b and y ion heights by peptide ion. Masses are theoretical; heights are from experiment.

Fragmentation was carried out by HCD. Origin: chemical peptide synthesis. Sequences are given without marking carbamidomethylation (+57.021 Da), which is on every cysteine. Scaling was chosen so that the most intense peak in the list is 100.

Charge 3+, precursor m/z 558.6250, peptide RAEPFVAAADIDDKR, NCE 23
152.111 : 6% y2(2+)
175.119 : 6% y1
209.624 : 3% y3(2+)
301.158 : 6% b5(2+)
303.214 : 74% y2
323.680 : 26% y5(2+)
350.692 : 44% b6(2+)
357.188 : 9% b3
381.193 : 18% y6(2+)
386.211 : 100% b7(2+)
416.712 : 40% y7(2+)
418.241 : 9% y3
421.730 : 77% b8(2+)
452.230 : 52% y8(2+)
454.241 : 11% b4
457.248 : 17% b9(2+)
487.749 : 61% y9(2+)
514.762 : 12% b10(2+)
533.268 : 42% y4
537.283 : 13% y10(2+)
571.304 : 7% b11(2+)
601.309 : 93% b5
646.352 : 33% y5
659.344 : 7% y12(2+)
686.331 : 12% b13(2+)
700.378 : 94% b6
759.383 : 6% y14(2+)
761.379 : 78% y6
771.415 : 70% b7
832.416 : 70% y7
842.452 : 34% b8
903.453 : 50% y8
913.489 : 11% b9
974.490 : 36% y9
1028.516 : 30% b10
1073.559 : 2% y10
1371.654 : 3% b13

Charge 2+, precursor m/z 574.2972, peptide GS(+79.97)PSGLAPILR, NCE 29
175.119 : 11% y1
288.203 : 5% y2
401.287 : 3% y3
462.287 : 48% y9(2+)
498.340 : 69% y4
545.786 : 10% y10(2+)
569.377 : 71% y5
682.461 : 22% y6
739.482 : 62% y7
826.515 : 100% y8
923.567 : 5% y9

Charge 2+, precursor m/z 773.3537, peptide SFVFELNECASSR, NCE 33
175.119 : 15% y1
235.108 : 100% b2
262.151 : 8% y2
334.176 : 38% b3
349.183 : 11% y3
420.220 : 9% y4
481.245 : 5% b4
580.251 : 30% y5
610.287 : 4% b5
709.293 : 22% y6
823.336 : 67% y7
936.420 : 81% y8
1065.463 : 68% y9
1212.531 : 78% y10
1311.600 : 17% y11

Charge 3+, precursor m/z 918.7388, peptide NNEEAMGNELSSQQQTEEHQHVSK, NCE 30
229.093 : 95% b2
234.145 : 26% y2
333.213 : 14% y3
358.136 : 65% b3
470.272 : 37% y4
487.178 : 31% b4
558.215 : 20% b5
598.331 : 8% y5
735.390 : 34% y6
783.369 : 11% y13(2+)
826.885 : 41% y14(2+)
883.427 : 29% y15(2+)
947.948 : 33% y16(2+)
993.475 : 8% y8
1004.970 : 16% y17(2+)
1033.480 : 100% y18(2+)
1094.522 : 12% y9
1099.001 : 59% y19(2+)
1134.519 : 63% y20(2+)
1199.040 : 23% y21(2+)
1263.562 : 15% y22(2+)

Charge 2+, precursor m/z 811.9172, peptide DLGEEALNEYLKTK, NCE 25
147.113 : 7% y1
229.118 : 21% b2
248.160 : 23% y2
286.140 : 16% b3
376.255 : 22% y3
415.182 : 17% b4
489.340 : 13% y4
540.308 : 1% y9(2+)
544.225 : 14% b5
604.830 : 15% y10(2+)
615.262 : 24% b6
652.403 : 13% y5
669.351 : 16% y11(2+)
697.862 : 100% y12(2+)
728.346 : 14% b7
754.404 : 55% y13(2+)
781.445 : 12% y6
842.389 : 4% b8
895.488 : 43% y7
971.432 : 11% b9
1008.572 : 38% y8
1079.609 : 46% y9
1134.495 : 9% b10
1208.652 : 37% y10
1247.579 : 8% b11
1337.695 : 4% y11
1394.716 : 16% y12
1476.722 : 6% b13

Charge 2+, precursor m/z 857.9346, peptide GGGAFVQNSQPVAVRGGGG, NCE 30
172.072 : 6% b3
243.109 : 24% b4
390.177 : 30% b5
403.205 : 26% y5
489.246 : 16% b6
502.273 : 16% y6
573.310 : 32% y7
617.304 : 5% b7
672.379 : 5% y8
731.347 : 2% b8
769.432 : 100% y9
818.379 : 3% b9
897.490 : 16% y10
946.438 : 3% b10
984.522 : 24% y11
1098.565 : 34% y12
1226.624 : 44% y13
1325.692 : 16% y14
1472.760 : 3% y15

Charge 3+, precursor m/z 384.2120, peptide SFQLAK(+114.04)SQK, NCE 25
147.113 : 51% y1
235.108 : 65% b2
275.171 : 7% y2
302.674 : 14% y4(2+)
338.193 : 36% y5(2+)
362.203 : 100% y3
363.166 : 44% b3
394.735 : 33% y6(2+)
458.764 : 19% y7(2+)
476.250 : 17% b4
532.298 : 13% y8(2+)
604.341 : 62% y4
675.378 : 78% y5
788.462 : 25% y6

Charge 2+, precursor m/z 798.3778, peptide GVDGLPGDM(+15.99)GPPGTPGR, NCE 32
157.097 : 4% b2
175.119 : 1% y1
272.124 : 5% b3
329.146 : 9% b4
329.193 : 18% y3
430.241 : 2% y4
442.230 : 9% b5
487.262 : 2% y5
577.767 : 100% y12(2+)
584.315 : 4% y6
634.309 : 2% y13(2+)
681.368 : 8% y7
738.389 : 9% y8
885.425 : 6% y9
1000.452 : 2% y10
1057.473 : 4% y11
1154.526 : 62% y12

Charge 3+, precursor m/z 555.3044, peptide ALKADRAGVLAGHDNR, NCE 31
175.119 : 4% y1
185.128 : 11% b2
271.128 : 11% y4(2+)
289.162 : 52% y2
299.638 : 11% y5(2+)
313.223 : 1% b3
335.157 : 14% y6(2+)
384.261 : 3% b4
391.699 : 12% y7(2+)
404.189 : 7% y3
441.233 : 1% y8(2+)
441.761 : 14% b9(2+)
498.303 : 15% b10(2+)
499.287 : 3% b5
533.822 : 8% b11(2+)
541.248 : 9% y4
562.333 : 3% b12(2+)
583.313 : 11% y11(2+)
598.269 : 32% y5
630.862 : 2% b13(2+)
640.826 : 12% y12(2+)
655.389 : 1% b6
669.306 : 32% y6
676.345 : 92% y13(2+)
688.376 : 26% b14(2+)
740.392 : 100% y14(2+)
745.397 : 1% b15(2+)
782.390 : 8% y7
796.934 : 3% y15(2+)
882.516 : 13% b9
995.600 : 5% b10
1066.637 : 3% b11
1123.658 : 3% b12

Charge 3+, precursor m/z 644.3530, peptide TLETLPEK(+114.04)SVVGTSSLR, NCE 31
175.119 : 4% y1
215.139 : 33% b2
344.182 : 8% b3
445.229 : 7% b4
462.267 : 8% y4
558.313 : 5% b5
563.315 : 9% y5
574.325 : 4% y10(2+)
620.336 : 65% y6
687.373 : 100% y12(2+)
719.405 : 60% y7
743.915 : 11% y13(2+)
818.473 : 9% y8
905.505 : 18% y9
1147.643 : 3% y10
1276.686 : 2% y11
1373.738 : 7% y12

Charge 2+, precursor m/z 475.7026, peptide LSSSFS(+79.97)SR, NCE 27
175.119 : 16% y1
201.123 : 85% b2
288.613 : 5% y4(2+)
332.129 : 3% y5(2+)
419.161 : 3% y7(2+)
429.149 : 10% y3
576.218 : 25% y4
663.250 : 35% y5
750.282 : 100% y6
837.314 : 88% y7